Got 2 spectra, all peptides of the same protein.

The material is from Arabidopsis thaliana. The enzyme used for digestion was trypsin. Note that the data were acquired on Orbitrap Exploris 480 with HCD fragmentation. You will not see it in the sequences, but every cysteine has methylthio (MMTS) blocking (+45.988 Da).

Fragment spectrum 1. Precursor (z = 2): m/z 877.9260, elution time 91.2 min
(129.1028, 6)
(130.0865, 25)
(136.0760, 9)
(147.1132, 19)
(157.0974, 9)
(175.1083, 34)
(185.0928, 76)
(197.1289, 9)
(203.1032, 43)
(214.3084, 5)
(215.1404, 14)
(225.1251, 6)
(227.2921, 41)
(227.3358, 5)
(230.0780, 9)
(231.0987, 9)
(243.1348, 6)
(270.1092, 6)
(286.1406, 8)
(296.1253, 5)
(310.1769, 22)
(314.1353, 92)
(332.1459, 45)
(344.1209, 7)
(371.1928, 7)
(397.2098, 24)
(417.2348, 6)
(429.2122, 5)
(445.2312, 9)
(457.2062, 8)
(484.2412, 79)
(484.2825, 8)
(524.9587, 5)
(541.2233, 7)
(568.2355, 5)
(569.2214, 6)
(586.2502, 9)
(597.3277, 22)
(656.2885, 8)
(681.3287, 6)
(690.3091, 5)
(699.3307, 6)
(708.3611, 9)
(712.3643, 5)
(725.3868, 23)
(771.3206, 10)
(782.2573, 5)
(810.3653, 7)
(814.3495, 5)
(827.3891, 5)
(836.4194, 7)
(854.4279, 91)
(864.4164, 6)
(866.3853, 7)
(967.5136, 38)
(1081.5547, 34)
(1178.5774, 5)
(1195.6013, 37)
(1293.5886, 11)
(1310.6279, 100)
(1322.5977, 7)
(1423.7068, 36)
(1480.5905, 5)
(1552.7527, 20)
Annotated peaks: 147.1132 (y1 +K); 310.1769 (y2 +Y); 397.2098 (y3 +S); 484.2412 (y4 +S); 597.3277 (y5 +I); 725.3868 (y6 +Q); 854.4279 (y7 +E); 967.5136 (y8 +I); 1081.5547 (y9 +N); 1195.6013 (y10 +N); 1310.6279 (y11 +D); 1423.7068 (y12 +I); 712.3643 (y12^2+); 1552.7527 (y13 +E); 203.1032 (b2 +TT); 332.1459 (b3 +E); 445.2312 (b4 +I); 129.1028 (y1-H2O); 130.0865 (y1-NH3); 708.3611 (y6-NH3); 836.4194 (y7-H2O); 1178.5774 (y10-NH3); 1293.5886 (y11-NH3); 185.0928 (b2-H2O); 314.1353 (b3-H2O); 656.2885 (b6-H2O); 771.3206 (b7-NH3); 175.1083 (a2); 417.2348 (a4); 215.1404 (internal-EI-CO); 225.1251 (internal-EI-H2O); 230.0780 (internal-DN); 231.0987 (internal-TE); 243.1348 (internal-EI); 344.1209 (internal-DNN); 371.1928 (internal-IEQ); 457.2062 (internal-IDNN); 136.0760 (Y immonium)
Matches:
1. TTEIDNNIEQISSYK	99%

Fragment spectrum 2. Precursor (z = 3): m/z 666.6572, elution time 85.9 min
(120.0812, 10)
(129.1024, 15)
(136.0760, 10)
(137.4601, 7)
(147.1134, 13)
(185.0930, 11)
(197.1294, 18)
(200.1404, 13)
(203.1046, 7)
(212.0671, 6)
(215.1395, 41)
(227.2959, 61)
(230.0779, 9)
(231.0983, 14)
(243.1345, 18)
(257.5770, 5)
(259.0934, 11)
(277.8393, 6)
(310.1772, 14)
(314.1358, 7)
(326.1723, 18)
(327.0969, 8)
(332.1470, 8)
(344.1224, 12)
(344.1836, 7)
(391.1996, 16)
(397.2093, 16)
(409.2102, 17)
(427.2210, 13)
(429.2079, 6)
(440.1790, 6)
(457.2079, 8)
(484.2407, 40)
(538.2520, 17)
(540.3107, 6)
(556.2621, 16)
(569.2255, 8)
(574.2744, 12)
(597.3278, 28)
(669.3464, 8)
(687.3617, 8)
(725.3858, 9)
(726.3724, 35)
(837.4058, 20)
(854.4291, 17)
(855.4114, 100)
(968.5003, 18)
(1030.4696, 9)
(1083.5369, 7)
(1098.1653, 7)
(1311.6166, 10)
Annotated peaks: 147.1134 (y1 +K); 310.1772 (y2 +Y); 397.2093 (y3 +S); 484.2407 (y4 +S); 597.3278 (y5 +I); 726.3724 (y6 +Q[Deamidated]); 855.4114 (y7 +E); 968.5003 (y8 +I); 1311.6166 (y11 +DNN); 243.1345 (b2 +EL); 344.1836 (b3 +T); 574.2744 (b5 +TE); 687.3617 (b6 +I); 1030.4696 (b9 +DNN); 129.1024 (y1-H2O); 837.4058 (y7-H2O); 326.1723 (b3-H2O); 427.2210 (b4-H2O); 556.2621 (b5-H2O); 669.3464 (b6-H2O); 215.1395 (a2); 185.0930 (internal-TT-H2O); 203.1046 (internal-TT); 230.0779 (internal-DN); 231.0983 (internal-TE); 259.0934 (internal-EQ[Deamidated]); 314.1358 (internal-TTE-H2O); 332.1470 (internal-TTE); 344.1224 (internal-DNN); 457.2079 (internal-IDNN); 136.0760 (Y immonium)
Matches:
1. ELTTEIDNNIEQ[Deamidated]ISSYK	95%

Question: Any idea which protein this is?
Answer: Keratin, type I cytoskeletal 10 (KRT10, P13645, Homo sapiens).

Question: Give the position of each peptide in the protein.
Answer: ELTTEIDNNIEQISSYK (346-362), TTEIDNNIEQISSYK (348-362).

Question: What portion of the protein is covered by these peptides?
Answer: The coverage comes to 17 of 584 residues, or 3%.